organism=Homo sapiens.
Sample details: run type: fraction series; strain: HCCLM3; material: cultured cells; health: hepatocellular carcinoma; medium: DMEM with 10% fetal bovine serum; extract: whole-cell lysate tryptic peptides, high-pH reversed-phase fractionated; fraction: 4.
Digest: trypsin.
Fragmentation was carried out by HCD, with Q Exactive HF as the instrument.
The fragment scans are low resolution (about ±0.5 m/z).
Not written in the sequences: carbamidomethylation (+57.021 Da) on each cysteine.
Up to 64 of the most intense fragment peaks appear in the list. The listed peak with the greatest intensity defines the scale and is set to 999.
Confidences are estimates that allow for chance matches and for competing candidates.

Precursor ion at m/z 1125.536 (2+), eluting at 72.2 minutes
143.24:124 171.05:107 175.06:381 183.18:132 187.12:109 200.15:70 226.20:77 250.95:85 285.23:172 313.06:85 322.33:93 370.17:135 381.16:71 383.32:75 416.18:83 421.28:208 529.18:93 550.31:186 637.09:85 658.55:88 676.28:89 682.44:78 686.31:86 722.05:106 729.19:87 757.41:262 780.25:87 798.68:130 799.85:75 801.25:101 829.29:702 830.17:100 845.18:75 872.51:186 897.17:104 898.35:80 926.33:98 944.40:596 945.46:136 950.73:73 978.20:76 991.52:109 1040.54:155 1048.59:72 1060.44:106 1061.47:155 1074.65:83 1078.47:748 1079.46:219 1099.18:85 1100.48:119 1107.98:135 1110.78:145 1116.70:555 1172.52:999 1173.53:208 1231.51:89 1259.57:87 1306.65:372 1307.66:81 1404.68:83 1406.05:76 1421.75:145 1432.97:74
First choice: GIGGIFFDDLDSPSKEEVFR with a sodium ion in place of a proton (+21.982 Da); the site is not settled
Probability correct: 90%
Next best: none close
Taxon: Homo sapiens
Ions assigned: 171.05: b2 | 175.06: y1 | 200.15: a3 | 285.23: b4 | 370.17: a5 | 381.16: b5-NH3 | 421.28: y3 | 550.31: y4 | 829.29: b8 | 830.17: b8+i | 926.33: b9-H2O | 944.40: b9 | 945.46: b9+i | 991.52: y8 | 1040.54: y18²⁺ | 1060.44: y9-H2O | 1061.47: y9-NH3 | 1078.47: y9 | 1079.46: y9+i | 1116.70: precursor-H2O²⁺ | 1172.52: b11 | 1173.53: b11+i | 1231.51: a12 | 1259.57: b12 | 1306.65: y11 | 1307.66: y11+i | 1404.68: y12-NH3 | 1421.75: y12